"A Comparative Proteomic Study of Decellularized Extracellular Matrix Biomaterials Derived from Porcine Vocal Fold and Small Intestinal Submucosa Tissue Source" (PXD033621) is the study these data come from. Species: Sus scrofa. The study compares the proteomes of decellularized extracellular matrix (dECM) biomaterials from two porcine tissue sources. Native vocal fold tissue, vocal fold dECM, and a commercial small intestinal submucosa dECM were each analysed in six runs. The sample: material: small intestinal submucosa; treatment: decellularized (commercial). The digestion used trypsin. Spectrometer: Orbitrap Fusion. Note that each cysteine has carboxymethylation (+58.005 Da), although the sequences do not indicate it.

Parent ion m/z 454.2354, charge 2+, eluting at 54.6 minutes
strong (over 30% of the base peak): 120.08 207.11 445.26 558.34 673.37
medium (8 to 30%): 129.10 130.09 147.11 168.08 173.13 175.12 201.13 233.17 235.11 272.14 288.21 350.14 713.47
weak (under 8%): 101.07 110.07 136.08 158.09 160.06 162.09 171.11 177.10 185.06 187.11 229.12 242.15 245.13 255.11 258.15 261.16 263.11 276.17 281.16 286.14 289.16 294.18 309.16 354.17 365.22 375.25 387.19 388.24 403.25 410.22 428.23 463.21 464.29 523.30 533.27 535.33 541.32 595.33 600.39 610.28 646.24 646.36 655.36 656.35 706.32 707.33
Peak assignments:
y1	175.12
y2	289.16
y3	388.24
y4	445.26
y5	558.34
y6	673.37
b2	235.11
b3	350.14
y1-17	158.09
y2-17	272.14
y4-17	428.23
y5-17	541.32
y6-18	655.36
y6-17	656.35
a2	207.11
internal IG	171.11
internal DI-28	201.13
internal DI	229.12
internal FD	263.11
internal DIG	286.14
imm(F)	120.08
Best match: SFDIGVNR - 99%
Modifications: none
Chemical formula: C39H62N12O13
Monoisotopic mass: 906.4559 Da
Precursor error: +0.3 ppm
Neutral mass: 906.456 Da
Order not shown by the fragments: S1-F2